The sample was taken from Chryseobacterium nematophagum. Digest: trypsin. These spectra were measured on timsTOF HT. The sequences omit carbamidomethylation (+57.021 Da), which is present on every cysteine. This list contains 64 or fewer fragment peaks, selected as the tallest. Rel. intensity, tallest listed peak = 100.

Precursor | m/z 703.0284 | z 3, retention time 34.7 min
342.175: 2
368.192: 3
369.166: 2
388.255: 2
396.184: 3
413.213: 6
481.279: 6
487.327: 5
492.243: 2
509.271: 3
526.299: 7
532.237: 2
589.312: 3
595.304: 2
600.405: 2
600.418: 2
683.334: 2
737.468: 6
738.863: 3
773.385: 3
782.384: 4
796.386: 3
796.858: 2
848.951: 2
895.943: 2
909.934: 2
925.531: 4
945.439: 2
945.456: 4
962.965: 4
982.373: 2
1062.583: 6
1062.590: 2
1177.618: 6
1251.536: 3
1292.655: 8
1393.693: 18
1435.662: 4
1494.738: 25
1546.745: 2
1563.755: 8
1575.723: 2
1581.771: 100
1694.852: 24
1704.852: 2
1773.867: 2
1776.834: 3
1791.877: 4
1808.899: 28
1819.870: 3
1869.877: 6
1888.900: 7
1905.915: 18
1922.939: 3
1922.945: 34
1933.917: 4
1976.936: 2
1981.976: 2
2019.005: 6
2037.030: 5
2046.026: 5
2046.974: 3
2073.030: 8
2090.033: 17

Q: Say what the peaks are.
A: y4 at 388.255; y5 at 487.327; y6 at 600.405; y7 at 737.468; y9 at 925.531; y10 at 1062.590; y11 at 1177.618; y11^2 at 589.312; y12 at 1292.655; y13 at 1393.693; y14 at 1494.738; y15 at 1581.771; y16 at 1694.852; y17 at 1808.899; y18 at 1922.939; b4 at 413.213; b5 at 526.299; b17 at 1776.834; b18^2 at 945.456; y14-18^2 at 738.863; y15-18 at 1563.755; y15-18^2 at 782.384; y17-17 at 1791.877; y17-18^2 at 895.943; y18-17 at 1905.915; y19-17 at 2019.005; b4-17 at 396.184; b5-17 at 509.271; internal-LNN at 342.175

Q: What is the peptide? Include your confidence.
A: ALNNLSTTDDHGMHIVGLAK
How sure: high

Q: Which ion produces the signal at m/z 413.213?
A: m/z 413.213 is identified as b4, representing the first 4 residues (ALNN), charge 1+.

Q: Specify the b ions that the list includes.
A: b4, b5, b17 and b18.